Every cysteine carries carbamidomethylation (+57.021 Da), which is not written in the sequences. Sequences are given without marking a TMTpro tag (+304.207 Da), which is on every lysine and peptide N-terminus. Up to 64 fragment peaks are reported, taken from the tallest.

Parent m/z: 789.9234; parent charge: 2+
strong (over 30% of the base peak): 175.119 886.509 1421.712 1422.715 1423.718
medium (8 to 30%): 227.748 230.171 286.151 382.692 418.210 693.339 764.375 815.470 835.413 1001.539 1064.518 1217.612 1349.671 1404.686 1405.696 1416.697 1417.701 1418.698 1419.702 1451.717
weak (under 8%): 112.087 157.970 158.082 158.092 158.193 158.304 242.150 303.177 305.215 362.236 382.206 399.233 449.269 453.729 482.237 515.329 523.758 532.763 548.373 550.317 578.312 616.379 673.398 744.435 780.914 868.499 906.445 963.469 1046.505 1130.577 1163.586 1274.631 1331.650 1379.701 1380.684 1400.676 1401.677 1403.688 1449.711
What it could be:
1. GSEDAAAGTVLQR [very strong]
Formula: C59[13C]7H112N18[15N]2O24 | Calculated mass: 1577.8334 Da | Bonds covered: 12 of 12 | From protein: Angiomotin-like protein 1 (AMOTL1, Q8IY63) | Position in protein: 89-101 | Order not shown by the fragments: none
Interpreted peaks: 175.119 = y1+, 303.177 = y2+, 515.329 = y4+, 616.379 = y5+, 673.398 = y6+, 744.435 = y7+, 815.470 = y8+, 886.509 = y9+, 1001.539 = y10+, 1130.577 = y11+, 1217.612 = y12+, 362.236 = b1+, 449.269 = b2+, 578.312 = b3+, 693.339 = b4+, 764.375 = b5+, 835.413 = b6+, 906.445 = b7+, 963.469 = b8+, 1064.518 = b9+, 1163.586 = b10+, 158.092 = y1-NH3+, 286.151 = y2-NH3+, 399.233 = y3-NH3+, 868.499 = y9-H2O+, 1046.505 = b9-H2O+, 550.317 = a3+, 780.914 = prec-H2O++, 112.087 = immonium R-NH3, 305.215 = intact tag

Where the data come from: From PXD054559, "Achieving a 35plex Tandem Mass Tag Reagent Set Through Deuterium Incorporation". The sample originates from Homo sapiens. Sample details: material: cells. Digestion: trypsin. Dissociation method: HCD.